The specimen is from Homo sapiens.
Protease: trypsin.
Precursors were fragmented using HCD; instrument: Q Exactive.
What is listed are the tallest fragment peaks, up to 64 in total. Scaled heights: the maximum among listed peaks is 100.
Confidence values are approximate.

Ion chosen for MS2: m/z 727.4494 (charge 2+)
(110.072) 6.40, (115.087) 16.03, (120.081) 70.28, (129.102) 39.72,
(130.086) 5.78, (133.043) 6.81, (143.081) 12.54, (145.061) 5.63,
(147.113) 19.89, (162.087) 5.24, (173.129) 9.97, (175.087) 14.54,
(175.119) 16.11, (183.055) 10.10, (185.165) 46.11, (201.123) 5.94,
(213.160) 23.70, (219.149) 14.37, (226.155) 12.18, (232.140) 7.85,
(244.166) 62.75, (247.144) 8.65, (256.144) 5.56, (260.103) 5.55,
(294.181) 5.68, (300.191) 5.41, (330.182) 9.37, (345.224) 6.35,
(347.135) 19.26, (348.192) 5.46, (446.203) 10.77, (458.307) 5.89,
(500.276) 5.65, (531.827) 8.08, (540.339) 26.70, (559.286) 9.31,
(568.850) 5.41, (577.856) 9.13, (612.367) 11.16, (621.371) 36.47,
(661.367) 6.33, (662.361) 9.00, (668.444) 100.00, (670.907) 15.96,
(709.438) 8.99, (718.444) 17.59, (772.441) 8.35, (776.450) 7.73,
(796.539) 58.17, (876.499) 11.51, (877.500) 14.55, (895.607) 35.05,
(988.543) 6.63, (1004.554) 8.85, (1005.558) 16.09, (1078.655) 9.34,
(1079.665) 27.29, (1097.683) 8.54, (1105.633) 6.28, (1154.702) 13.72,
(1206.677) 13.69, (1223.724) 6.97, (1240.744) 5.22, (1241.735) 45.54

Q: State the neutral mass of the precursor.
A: Neutral mass: 1452.884 Da; formula: (m/z − 1.00728) × 2.

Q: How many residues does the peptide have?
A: 13 residues long.

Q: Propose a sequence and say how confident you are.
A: LVSGW[Oxidation]VKPIIIGR, probability 0.90

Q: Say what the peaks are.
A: 145.06 = internal SG, 175.12 = y1+, 185.17 = a2+, 213.16 = b2+, 226.16 = internal KP, 232.14 = y2+, 260.10 = internal GW[Oxidation], 300.19 = b3+, 345.22 = y3+, 347.14 = internal SGW[Oxidation], 446.20 = internal VSGW[Oxidation], 458.31 = y4+, 559.29 = b5+, 577.86 = y10++, 612.37 = y11-H2O++, 621.37 = y11++, 668.44 = y6+, 670.91 = y12++, 718.44 = precursor-H2O++, 796.54 = y7+, 895.61 = y8+, 1097.68 = y9+, 1154.70 = y10+, 1223.72 = y11-H2O+, 1241.74 = y11+

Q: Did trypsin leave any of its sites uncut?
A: Missed sites: 0.